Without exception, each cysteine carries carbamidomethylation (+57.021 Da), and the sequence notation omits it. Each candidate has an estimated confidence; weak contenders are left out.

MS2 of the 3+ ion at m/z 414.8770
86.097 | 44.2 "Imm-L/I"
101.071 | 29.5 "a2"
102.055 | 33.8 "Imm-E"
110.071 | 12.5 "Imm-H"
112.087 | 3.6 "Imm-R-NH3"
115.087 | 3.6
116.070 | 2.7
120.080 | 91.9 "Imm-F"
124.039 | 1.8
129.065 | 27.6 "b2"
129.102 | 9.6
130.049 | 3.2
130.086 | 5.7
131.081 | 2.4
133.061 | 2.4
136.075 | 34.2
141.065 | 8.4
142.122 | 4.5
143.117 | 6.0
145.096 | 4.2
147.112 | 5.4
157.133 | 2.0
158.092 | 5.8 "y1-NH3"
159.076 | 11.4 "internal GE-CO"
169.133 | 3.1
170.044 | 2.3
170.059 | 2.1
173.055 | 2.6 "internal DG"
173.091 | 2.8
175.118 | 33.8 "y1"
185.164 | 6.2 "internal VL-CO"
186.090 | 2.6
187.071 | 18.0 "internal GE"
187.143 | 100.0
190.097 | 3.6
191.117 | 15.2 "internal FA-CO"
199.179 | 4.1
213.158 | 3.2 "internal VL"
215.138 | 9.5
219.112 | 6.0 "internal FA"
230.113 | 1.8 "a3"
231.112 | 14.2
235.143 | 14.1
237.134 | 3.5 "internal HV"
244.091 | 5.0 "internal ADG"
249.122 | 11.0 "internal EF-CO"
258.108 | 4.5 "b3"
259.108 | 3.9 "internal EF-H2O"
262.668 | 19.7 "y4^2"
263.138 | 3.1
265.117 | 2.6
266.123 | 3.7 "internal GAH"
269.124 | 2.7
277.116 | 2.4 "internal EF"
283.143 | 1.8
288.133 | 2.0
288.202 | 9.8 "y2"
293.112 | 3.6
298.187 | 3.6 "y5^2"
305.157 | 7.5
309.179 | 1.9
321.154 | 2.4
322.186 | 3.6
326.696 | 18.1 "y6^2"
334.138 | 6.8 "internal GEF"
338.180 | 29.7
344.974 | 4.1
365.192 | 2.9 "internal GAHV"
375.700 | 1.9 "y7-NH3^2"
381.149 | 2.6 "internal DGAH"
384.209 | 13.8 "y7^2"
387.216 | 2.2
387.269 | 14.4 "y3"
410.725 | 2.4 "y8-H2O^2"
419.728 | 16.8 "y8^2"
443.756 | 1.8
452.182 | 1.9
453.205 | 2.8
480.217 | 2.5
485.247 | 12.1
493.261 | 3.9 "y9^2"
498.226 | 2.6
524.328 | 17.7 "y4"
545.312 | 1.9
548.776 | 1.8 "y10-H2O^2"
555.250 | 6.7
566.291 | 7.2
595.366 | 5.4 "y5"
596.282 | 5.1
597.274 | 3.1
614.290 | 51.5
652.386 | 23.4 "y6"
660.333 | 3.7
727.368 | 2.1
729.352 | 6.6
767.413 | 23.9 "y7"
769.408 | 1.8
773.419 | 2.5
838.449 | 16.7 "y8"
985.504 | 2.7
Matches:
1. AGEFADGAHVLR - 99%
Mods: none
Theoretical neutral mass: 1241.6153 Da
Intensity explained: 57%
Species: Nitrospira moscoviensis
Neutral mass: 1241.609 Da

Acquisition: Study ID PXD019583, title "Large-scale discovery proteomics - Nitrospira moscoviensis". Species: Nitrospira moscoviensis. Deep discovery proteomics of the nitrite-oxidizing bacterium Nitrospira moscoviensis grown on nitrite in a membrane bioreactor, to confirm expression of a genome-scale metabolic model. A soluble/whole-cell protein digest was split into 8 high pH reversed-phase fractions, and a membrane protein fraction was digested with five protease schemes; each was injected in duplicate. Experimental condition: run type: fraction series; strain: M-1; genome: NZ_CP011801.1; material: cells; medium: NOB mineral salts medium with nitrite; setting: membrane bioreactor, steady state; extract: soluble protein fraction, high pH reversed-phase fractionated; fraction: high pH fraction 3. Digestion: trypsin. Instrument = Q Exactive.